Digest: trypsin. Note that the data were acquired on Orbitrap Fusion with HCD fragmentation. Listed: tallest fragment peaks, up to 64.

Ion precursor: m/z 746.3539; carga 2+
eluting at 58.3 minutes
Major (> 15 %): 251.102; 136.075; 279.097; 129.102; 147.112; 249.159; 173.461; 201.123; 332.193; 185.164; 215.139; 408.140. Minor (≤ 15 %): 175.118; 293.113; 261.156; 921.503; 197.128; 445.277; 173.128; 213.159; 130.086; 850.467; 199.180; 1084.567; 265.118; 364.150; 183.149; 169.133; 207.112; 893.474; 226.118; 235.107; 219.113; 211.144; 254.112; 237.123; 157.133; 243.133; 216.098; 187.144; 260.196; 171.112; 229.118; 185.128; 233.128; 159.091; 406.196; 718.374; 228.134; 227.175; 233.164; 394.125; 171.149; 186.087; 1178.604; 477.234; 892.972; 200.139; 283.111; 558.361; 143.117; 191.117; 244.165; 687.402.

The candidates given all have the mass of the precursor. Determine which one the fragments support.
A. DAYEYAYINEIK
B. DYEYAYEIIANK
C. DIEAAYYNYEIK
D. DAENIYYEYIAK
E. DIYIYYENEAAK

DYEYAYEIIANK, listed as B.

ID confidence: near certain
Labelled peaks:
- y1-H2O, 129.102
- y1-NH3, 130.086
- immonium Y, 136.075
- y1, 147.112
- internal IA-CO, 157.133
- internal IA, 185.128
- internal AN, 186.087
- internal II-CO, 199.180
- internal YA-CO, 207.112
- internal EI-CO, 215.139
- internal II, 227.175
- internal YA, 235.107
- internal EI, 243.133
- a2, 251.102
- y2, 261.156
- internal YE-CO, 265.118
- b2, 279.097
- internal YE, 293.113
- y3, 332.193
- internal EYA, 364.150
- internal YEI, 406.196
- b3, 408.140
- y4, 445.277
- internal AYEI, 477.234
- y5, 558.361
- y6, 687.402
- y7, 850.467
- y8, 921.503
- y9, 1084.567